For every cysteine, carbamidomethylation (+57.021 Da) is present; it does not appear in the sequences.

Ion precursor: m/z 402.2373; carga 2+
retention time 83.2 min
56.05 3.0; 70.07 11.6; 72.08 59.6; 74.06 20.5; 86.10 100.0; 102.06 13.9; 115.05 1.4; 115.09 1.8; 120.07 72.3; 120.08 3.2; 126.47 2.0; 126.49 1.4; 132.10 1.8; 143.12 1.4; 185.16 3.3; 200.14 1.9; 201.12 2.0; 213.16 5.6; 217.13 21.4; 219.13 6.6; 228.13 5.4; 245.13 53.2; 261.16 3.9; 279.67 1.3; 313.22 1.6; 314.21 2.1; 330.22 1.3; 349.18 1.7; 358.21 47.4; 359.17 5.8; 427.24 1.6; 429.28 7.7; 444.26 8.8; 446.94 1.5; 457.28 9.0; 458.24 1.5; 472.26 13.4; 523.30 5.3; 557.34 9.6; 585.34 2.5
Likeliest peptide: GGIPFLVT
Confidence in the match: fairly high, 95%
Formula: C39H62N8O10 | Calculated mass: 802.4589 Da | Precursor mass error: +1.4 ppm | Explained intensity: 92% | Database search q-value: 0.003 | Source protein: 40S ribosomal protein S4 (SMACR_05267, A0A8S9A292) | Protein's organism: Sordaria macrospora | Neutral mass: 802.460 Da
Ions assigned:
56.05 3.0 [unassigned]; 70.07 11.6 [Imm-P]; 72.08 59.6 [Imm-V]; 74.06 20.5 [Imm-T]; 86.10 100.0 [Imm-L/I]; 102.06 13.9 [y1-H2O]; 115.05 1.4 [b2]; 115.09 1.8 [unassigned]; 120.07 72.3 [y1]; 120.08 3.2 [Imm-F]; 126.47 2.0 [unassigned]; 126.49 1.4 [unassigned]; 132.10 1.8 [unassigned]; 143.12 1.4 [unassigned]; 185.16 3.3 [internal LV-CO]; 200.14 1.9 [a3]; 201.12 2.0 [y2-H2O]; 213.16 5.6 [internal LV]; 217.13 21.4 [internal PF-CO]; 219.13 6.6 [y2]; 228.13 5.4 [b3]; 245.13 53.2 [internal PF]; 261.16 3.9 [internal FL]; 279.67 1.3 [unassigned]; 313.22 1.6 [unassigned]; 314.21 2.1 [y3-H2O]; 330.22 1.3 [unassigned]; 349.18 1.7 [unassigned]; 358.21 47.4 [internal IPF]; 359.17 5.8 [unassigned]; 427.24 1.6 [unassigned]; 429.28 7.7 [unassigned]; 444.26 8.8 [a5]; 446.94 1.5 [unassigned]; 457.28 9.0 [internal PFLV]; 458.24 1.5 [unassigned]; 472.26 13.4 [b5]; 523.30 5.3 [unassigned]; 557.34 9.6 [a6]; 585.34 2.5 [b6]

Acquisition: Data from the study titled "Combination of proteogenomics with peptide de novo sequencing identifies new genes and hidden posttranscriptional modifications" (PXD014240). organism=Sordaria macrospora. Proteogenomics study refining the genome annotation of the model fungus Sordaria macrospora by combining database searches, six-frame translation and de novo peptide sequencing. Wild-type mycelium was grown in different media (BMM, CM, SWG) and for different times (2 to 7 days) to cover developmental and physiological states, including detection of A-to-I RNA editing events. Recorded for this sample: strain: R19027 (wild type); genotype: wild type; genome: PRJNA391581; material: mycelium; time: 7 days; medium: BMM liquid medium; method: trypsin digestion, pH 8. Digestion was done with trypsin.